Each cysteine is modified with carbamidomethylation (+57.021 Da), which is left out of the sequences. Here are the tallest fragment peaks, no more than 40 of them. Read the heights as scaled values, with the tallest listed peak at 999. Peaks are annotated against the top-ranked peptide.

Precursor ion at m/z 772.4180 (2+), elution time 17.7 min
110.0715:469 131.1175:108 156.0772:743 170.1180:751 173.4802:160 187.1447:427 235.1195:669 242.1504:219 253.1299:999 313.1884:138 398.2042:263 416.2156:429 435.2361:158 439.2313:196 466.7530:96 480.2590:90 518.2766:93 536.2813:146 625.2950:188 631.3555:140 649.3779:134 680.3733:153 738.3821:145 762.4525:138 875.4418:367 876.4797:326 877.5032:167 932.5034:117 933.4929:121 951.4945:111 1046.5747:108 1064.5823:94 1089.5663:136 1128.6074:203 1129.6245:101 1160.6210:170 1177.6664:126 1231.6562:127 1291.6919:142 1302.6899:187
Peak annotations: 156.08 -> y1; 253.13 -> y2; 480.26 -> y4; 932.50 -> y8; 466.75 -> y8²⁺; 1128.61 -> y10; 416.22 -> b3; 951.49 -> b8; 1064.58 -> b9; 1177.67 -> b10; 1291.69 -> b11; 235.12 -> y2-H2O; 398.20 -> b3-H2O; 933.49 -> b8-H2O; 1046.57 -> b9-H2O; 1160.62 -> b10-NH3; 435.24 -> int(PVHT); 439.23 -> int(VHTT); 536.28 -> int(PVHTT); 110.07 -> imm. H
Leading candidate: NSK(hib)PVHTTILNPH
Estimated confidence: 0.90
Not ruled out: none found
Elemental formula: C68H110N20O21
Monoisotopic mass: 1542.8154 Da
Intensity explained: 56%
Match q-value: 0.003
Measured neutral mass: 1542.821 Da

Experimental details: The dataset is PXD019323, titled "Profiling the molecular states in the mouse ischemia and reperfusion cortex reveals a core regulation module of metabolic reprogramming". Organism: Mus musculus. The study examines how lactate accumulating during the ischemia stage of ischemic stroke affects brain injury through protein lysine lactylation. Label-free proteome and lactylproteome profiling compared mouse ischemic cortex from sham mice, mice after 6 h ischemia, and mice after 1.5 h ischemia plus 24 h reperfusion, with three replicates per group. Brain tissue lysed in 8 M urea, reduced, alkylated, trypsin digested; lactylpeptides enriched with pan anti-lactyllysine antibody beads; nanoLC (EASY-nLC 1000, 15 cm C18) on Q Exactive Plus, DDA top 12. Cleaved with trypsin. Acquired on Q Exactive Plus with HCD.